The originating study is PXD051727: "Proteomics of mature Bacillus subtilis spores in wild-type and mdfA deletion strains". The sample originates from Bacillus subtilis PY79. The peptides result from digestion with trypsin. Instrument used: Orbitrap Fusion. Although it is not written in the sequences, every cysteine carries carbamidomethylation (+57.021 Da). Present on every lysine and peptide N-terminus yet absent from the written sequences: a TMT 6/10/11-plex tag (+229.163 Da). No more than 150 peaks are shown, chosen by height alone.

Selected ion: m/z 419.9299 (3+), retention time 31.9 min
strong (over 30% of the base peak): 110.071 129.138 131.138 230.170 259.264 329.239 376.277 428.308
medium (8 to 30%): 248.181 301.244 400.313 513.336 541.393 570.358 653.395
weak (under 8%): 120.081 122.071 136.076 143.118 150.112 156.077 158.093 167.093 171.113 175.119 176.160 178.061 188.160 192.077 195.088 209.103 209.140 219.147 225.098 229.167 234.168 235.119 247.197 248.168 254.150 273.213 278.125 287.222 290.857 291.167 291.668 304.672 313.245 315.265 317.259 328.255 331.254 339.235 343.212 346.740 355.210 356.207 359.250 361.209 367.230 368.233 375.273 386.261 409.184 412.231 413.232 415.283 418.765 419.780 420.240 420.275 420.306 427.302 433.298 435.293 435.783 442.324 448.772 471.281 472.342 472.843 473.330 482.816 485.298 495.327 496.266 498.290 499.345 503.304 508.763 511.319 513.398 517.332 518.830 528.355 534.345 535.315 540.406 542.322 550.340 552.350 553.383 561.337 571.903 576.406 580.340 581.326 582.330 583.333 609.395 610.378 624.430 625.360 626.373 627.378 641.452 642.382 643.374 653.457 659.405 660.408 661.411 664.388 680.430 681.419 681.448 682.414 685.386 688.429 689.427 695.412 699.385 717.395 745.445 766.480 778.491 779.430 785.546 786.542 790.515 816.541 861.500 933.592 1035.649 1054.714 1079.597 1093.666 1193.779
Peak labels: 376.277 y1 +K, 513.336 y2 +H, 570.358 y3 +G, 717.395 y4 +M[Oxidation], 329.239 b1 +V, 428.308 b2 +V, 541.393 b3 +I, 688.429 b4 +M[Oxidation], 745.445 b5 +G, 359.250 y1-NH3, 495.327 y2-H2O, 552.350 y3-H2O, 653.395 y4-CH4SO, 699.385 y4-H2O, 766.480 y5-CH4SO, 624.430 b4-CH4SO, 681.448 b5-CH4SO, 301.244 a1, 400.313 a2, 513.398 a3, 167.093 internal GH-CO, 195.088 internal GH, 110.071 imm(H), 230.170 cleaved tag, 129.138 tag reporter, 131.138 tag reporter, 689.427 b4 13C
Peptide: VVIM[Oxidation]GHK
Certainty: firm
Error: -0.1 ppm; Protein match: Uncharacterized ABC transporter ATP-binding protein YkpA (ykpA, O31716); Position in protein: 84-90; Protein's organism: Bacillus subtilis; Residues the ladder does not order: none